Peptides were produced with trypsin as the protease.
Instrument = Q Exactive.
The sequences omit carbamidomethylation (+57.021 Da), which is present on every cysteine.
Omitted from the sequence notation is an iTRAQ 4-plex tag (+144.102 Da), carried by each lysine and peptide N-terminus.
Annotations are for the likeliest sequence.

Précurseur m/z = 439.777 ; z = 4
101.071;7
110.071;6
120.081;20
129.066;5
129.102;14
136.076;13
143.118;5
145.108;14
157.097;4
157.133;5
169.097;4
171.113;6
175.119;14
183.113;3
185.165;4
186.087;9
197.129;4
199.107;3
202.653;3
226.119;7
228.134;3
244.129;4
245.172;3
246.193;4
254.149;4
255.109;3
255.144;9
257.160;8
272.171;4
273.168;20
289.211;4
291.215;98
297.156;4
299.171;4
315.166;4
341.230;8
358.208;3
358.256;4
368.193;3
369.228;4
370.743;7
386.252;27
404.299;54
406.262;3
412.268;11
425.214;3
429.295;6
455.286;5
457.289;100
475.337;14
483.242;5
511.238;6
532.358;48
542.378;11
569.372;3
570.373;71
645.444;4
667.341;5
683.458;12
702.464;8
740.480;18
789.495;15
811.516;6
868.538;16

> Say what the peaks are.
mz,ion
101.071,imm. Q
129.066,internal GA
129.102,internal GV-28
143.118,internal IG-28
145.108,intact tag
157.097,internal GV
171.113,internal IG
186.087,internal GAG
202.653,y2^2
226.119,internal GVS-18
228.134,internal AGV
244.129,internal GVS
245.172,a1
273.168,b1
291.215,y1
299.171,internal IGAG
315.166,internal AGVS
358.256,a2
369.228,b2-17
386.252,b2
404.299,y2
429.295,a3
457.289,b3
475.337,y3
532.358,y4
542.378,a4
570.373,b4
645.444,y5
683.458,b5
702.464,y6
740.480,b6
789.495,y7
811.516,b7
868.538,b8

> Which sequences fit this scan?
1. QIAIIGAGVSGLGAIK, 99%